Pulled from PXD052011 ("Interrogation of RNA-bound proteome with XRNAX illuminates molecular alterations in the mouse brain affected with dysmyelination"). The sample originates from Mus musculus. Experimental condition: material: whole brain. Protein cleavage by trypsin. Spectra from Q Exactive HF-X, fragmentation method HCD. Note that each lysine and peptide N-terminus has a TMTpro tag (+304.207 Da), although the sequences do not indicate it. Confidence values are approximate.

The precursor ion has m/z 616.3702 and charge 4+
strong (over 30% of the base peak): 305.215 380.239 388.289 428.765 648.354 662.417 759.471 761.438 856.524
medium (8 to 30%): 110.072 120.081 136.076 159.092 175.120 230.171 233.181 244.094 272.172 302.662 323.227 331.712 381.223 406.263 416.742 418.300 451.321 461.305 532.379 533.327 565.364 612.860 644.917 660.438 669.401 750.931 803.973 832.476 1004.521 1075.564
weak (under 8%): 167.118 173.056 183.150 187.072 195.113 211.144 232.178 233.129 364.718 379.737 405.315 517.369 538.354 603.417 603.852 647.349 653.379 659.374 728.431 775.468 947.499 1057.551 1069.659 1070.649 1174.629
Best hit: IDDIADGAVKPPPNK
Chance of being right: 99%
Mods: only the fixed ones | Precursor error: +6.3 ppm | Share of listed intensity explained: 62% | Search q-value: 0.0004 | Source protein: Hepatoma-derived growth factor-related protein 2 (Hdgfl2, Q3UMU9) | Location: 25-39 | Species: Mus musculus | Residues the ladder does not order: none
Peak annotations: 167.118 (internal PP-CO), 173.056 (internal DG), 187.072 (internal AD), 195.113 (internal PP), 244.094 (internal ADG), 305.215 (whole tag), 331.712 (y3²⁺), 380.239 (y4²⁺), 418.300 (b1), 428.765 (y5²⁺), 451.321 (y1), 532.379 (internal VK), 533.327 (b2), 565.364 (y2), 603.417 (internal AVK), 644.917 (y6²⁺), 648.354 (b3), 660.438 (internal GAVK), 662.417 (y3), 759.471 (y4), 761.438 (b4), 803.973 (b10²⁺), 832.476 (b5), 856.524 (y5), 947.499 (b6), 1004.521 (b7), 1057.551 (b8-H2O), 1075.564 (b8), 1174.629 (b9)